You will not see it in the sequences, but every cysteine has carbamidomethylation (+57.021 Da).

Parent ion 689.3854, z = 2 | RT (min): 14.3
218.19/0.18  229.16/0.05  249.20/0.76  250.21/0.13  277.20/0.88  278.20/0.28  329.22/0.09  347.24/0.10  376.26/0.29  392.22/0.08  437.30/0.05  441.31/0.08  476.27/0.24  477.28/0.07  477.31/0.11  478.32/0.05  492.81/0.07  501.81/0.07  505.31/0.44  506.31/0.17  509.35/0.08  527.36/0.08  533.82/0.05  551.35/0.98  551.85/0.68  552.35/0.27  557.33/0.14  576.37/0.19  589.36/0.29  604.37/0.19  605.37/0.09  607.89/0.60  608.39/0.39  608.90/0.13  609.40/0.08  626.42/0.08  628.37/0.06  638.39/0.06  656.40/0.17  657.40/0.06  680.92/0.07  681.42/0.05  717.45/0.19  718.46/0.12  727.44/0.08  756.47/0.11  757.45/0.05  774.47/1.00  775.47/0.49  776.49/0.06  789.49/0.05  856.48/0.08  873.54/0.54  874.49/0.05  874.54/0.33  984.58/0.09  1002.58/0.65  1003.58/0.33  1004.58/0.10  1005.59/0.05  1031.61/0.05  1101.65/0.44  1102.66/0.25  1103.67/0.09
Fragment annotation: [(218.19, "y2"), (249.20, "a2"), (277.20, "b2"), (329.22, "y3-H2O"), (347.24, "y3"), (376.26, "b3"), (437.30, "y8²⁺"), (476.27, "y4"), (492.81, "y9-H2O²⁺"), (501.81, "y9²⁺"), (505.31, "b4"), (506.31, "b4 M+1"), (551.35, "y10²⁺"), (576.37, "a5"), (589.36, "y5"), (604.37, "b5"), (605.37, "b5 M+1"), (607.89, "y11²⁺"), (717.45, "y6"), (756.47, "y7-H2O"), (774.47, "y7"), (775.47, "y7 M+1"), (789.49, "b7"), (856.48, "y8-NH3"), (873.54, "y8"), (874.49, "y8 M+1"), (984.58, "y9-H2O"), (1002.58, "y9"), (1003.58, "y9 M+1"), (1031.61, "b9"), (1101.65, "y10"), (1102.66, "y10 M+1")]
Rank 1: YLVEVGKIEEAK (confidence 99%)
Calculated mass: 1376.7551 Da
Error: +0.8 ppm
Intensity explained: 70%
Bonds covered: 10 of 11
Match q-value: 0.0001
Measured neutral mass: 1376.756 Da

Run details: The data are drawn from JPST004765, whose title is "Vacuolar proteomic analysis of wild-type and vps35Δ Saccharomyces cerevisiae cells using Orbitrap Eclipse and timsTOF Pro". Organism: Saccharomyces cerevisiae. Label-free proteomics of vacuoles isolated from wild-type and vps35Δ (retromer-deficient) Saccharomyces cerevisiae BY4741 cells harvested at stationary phase. The aim is to identify retromer cargoes that accumulate on vacuoles when retromer fails and that promote vacuolar membrane curvature linked to lipid droplet degradation. Conditions of this sample: strain: BY4741; material: isolated vacuoles; genotype: vps35 deletion; time: stationary phase. Digestion was done with trypsin. The fragment scans are low resolution (about ±0.5 m/z).